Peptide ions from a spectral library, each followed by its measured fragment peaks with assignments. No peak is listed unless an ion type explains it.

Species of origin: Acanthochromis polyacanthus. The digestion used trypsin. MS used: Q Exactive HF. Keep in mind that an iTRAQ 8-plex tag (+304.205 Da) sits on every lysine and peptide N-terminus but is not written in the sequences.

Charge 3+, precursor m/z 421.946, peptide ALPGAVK
```text
    226.12 4152 [int PGA]
    305.21 2018 [intact tag]
    348.25 632 [a(1)]
    376.25 9999 [b(1)]
    451.32 4646 [y(1)]
    461.34 609 [a(2)]
    489.33 4846 [b(2)]
    550.38 2428 [y(2)]
    661.42 888 [y(4)-NH3]
    678.44 300 [y(4)]
    714.44 537 [b(5)]
```
Est. probability: 0.98

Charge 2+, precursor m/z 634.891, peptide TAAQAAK
```text
    305.21 5753 [intact tag]
    406.26 5654 [b(1)]
    449.30 653 [a(2)]
    451.32 9999 [y(1)]
    459.28 2182 [b(2)-H2O]
    477.30 5633 [b(2)]
    520.33 718 [a(3)]
    522.35 5032 [y(2)]
    548.33 5043 [b(3)]
    593.39 4385 [y(3)]
    648.39 639 [a(4)]
    658.38 517 [b(4)-H2O]
    676.39 6113 [b(4)]
    704.42 1422 [y(4)-NH3]
    719.43 681 [a(5)]
    721.45 1854 [y(4)]
    747.43 5090 [b(5)]
    792.49 3103 [y(5)]
    800.46 690 [b(6)-H2O]
    818.47 5308 [b(6)]
    863.53 4208 [y(6)]
```
Est. probability: 0.99

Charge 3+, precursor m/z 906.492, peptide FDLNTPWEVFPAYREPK
```text
    102.06 729 [Imm-E]
    112.09 426 [Imm-R-NH3]
    136.08 695 [Imm-Y]
    159.09 476 [Imm-W]
    305.21 4393 [intact tag]
    385.19 596 [int TPW]
    413.18 4002 [int PWE]
    424.28 1877 [a(1)]
    451.32 4127 [y(1)]
    452.28 5552 [b(1)]
    512.25 827 [int PWEV]
    548.37 3291 [y(2)]
    567.31 9999 [b(2)]
    680.39 2524 [b(3)]
    794.43 4465 [b(4)]
    877.47 1886 [b(5)-H2O]
    895.48 4543 [b(5)]
    1164.66 8064 [y(7)]
    1307.65 949 [b(8)]
    1311.74 3070 [y(8)]
    1410.81 1846 [y(9)]
    1539.83 815 [y(10)]
```
Est. probability: 0.99